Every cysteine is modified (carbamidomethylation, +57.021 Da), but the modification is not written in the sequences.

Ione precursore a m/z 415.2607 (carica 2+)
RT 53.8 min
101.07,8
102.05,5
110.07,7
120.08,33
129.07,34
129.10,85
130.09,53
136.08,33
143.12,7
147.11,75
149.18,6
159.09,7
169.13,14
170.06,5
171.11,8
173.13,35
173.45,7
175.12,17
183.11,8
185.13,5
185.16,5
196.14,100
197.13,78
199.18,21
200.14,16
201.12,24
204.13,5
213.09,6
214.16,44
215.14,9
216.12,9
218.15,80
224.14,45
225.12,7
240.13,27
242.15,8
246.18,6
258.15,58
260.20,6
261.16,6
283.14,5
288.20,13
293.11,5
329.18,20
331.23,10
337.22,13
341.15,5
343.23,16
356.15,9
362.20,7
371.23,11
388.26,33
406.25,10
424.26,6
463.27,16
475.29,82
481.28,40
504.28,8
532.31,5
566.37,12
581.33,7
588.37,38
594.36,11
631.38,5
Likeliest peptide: QIISGLAK
Estimated confidence: 0.99
Calculated mass: 828.5069 Da
Mass error: -0.1 ppm
Matched intensity: 59%
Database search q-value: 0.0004
From protein: Methionine--tRNA ligase (metG, Q8RE57)
Protein's organism: Fusobacterium nucleatum
Precursor neutral mass: 828.507 Da
Annotation:
- 129.10: y1-H2O+
- 475.29: y5+
- 218.15: y2+
- 147.11: y1+
- 258.15: int(ISG)
- 130.09: y1-NH3+
- 224.14: b2-H2O+
- 214.16: a2+
- 481.28: b5-H2O+
- 588.37: y6+
- 388.26: y4+
- 240.13: int(ISG-H2O)
- 201.12: y2-NH3+
- 329.18: int(SGLA)
- 200.14: y2-H2O+
- 337.22: b3-H2O+
- 371.23: y4-NH3+
- 594.36: b6-H2O+
- 331.23: y3+
- 406.25: prec-H2O++
- 242.15: b2+
- 171.11: int(GL)
- 101.07: a1+
- 143.12: int(GL-CO)
- 225.12: b2-NH3+
- 424.26: b4-H2O+
- 185.13: int(LA)

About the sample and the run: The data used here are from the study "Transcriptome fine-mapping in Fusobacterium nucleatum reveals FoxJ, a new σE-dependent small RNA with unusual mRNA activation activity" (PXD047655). The sample material stems from Fusobacterium nucleatum subsp. nucleatum ATCC 23726. The digesting enzyme was trypsin. Peptides were fragmented with HCD and the spectra were recorded on Orbitrap Fusion.